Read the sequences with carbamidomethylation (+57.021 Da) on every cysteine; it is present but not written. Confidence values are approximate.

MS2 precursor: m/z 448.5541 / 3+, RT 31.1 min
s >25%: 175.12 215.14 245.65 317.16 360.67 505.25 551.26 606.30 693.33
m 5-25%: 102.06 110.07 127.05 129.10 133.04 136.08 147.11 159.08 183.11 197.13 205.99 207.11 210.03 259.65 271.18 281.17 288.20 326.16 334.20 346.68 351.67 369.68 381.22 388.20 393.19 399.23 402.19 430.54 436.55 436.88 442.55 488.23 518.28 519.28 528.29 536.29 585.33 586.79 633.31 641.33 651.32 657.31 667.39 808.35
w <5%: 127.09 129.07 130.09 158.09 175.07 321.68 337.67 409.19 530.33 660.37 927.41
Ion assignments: y4 (505.25), b5-H2O^2 (317.16), y5 (606.30), y6 (693.33), b6-H2O^2 (360.67), y1 (175.12), y9^2 (551.26), a2 (215.14), b4-H2O^2 (259.65), prec-H2O^3 (442.55), immonium H (110.07), y7 (808.35), b4-H2O (518.28), a1 (102.06), b5^2 (326.16), y2 (288.20), b5 (651.32), b3 (399.23), b3-H2O (381.22), b6^2 (369.68), b4 (536.29), b5-H2O (633.31), y2-NH3 (271.18), int TG (159.08), immonium C(cam) (133.04), y4-NH3 (488.23), int RHN[+0.9840] (409.19), y1-NH3 (158.09), y8-H2O (927.41)
Assignment: EIRHN[+0.9840]STGCLR
Posterior probability: 99%
Modified residues: deamidation on N5
Elemental formula: C53H90N20O19S
Calculated mass: 1342.6412 Da
Matched intensity: 64%
Protein: Clusterin (CLU, P10909)
Observed mass: 1342.640 Da
Order not fixed by the main ion series: E1-I2, G8-C9

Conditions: Species: Homo sapiens. The proteins underwent trypsin digestion. Tandem mass spectra were obtained by HCD.